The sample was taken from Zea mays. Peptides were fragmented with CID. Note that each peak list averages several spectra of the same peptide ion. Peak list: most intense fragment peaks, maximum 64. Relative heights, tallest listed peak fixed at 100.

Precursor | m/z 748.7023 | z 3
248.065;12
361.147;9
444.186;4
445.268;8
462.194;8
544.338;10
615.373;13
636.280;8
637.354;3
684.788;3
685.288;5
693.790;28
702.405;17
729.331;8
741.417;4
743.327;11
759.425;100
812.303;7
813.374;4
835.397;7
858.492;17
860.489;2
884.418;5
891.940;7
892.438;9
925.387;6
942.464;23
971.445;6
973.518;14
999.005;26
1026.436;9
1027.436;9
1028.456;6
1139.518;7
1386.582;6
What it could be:
1) SC[Carbamidomethyl]ITLTHASGGGEDVGSAVQVAK	high
Formula: C92H154N28O35S; Monoisotopic mass: 2243.0852 Da; Explained intensity: 88%; Bonds covered: 15 of 22
Peak labels:
- 445.268: y4
- 544.338: y5
- 615.373: y6
- 702.405: y7
- 759.425: y8
- 858.492: y9
- 973.518: y10
- 835.397: y18^2
- 891.940: y19^2
- 942.464: y20^2
- 999.005: y21^2
- 248.065: b2
- 361.147: b3
- 462.194: b4
- 813.374: b7
- 884.418: b8
- 971.445: b9
- 1028.456: b10
- 636.280: b13^2
- 1386.582: b14
- 693.790: b14^2
- 743.327: b15^2
- 741.417: y8-H2O
- 444.186: b4-H2O
- 684.788: b14-H2O^2
- 685.288: b14-H2O^2+i
- 892.438: y19^2+i